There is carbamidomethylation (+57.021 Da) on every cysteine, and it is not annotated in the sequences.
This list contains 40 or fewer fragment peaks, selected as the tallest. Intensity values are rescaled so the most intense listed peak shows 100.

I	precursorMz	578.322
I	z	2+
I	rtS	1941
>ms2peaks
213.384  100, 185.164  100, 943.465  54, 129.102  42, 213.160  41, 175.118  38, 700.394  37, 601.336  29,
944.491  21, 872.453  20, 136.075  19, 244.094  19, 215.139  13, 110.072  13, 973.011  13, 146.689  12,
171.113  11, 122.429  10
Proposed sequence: IVAGDVPESLR
Match confidence: very strong, 99%
Modified residues: none | Theoretical neutral mass: 1154.6295 Da | Cleavages seen: 5 of 10 | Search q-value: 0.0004 | Source protein: Chaperone protein ClpB (clpB, P9WPD1) | Protein's organism: Mycobacterium tuberculosis
Annotation:
185.164 → a2
213.160 → b2
175.118 → y1
700.394 → y6
601.336 → y5
872.453 → y8
244.094 → int. AGD
171.113 → int. VA

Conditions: Source species: Mycobacterium tuberculosis. Experimental condition: material: cells; medium: Middlebrook 7H9 with OADC; extract: whole-cell lysate, in-gel trypsin digest. The protease used was trypsin. Note that the instrument was Q Exactive.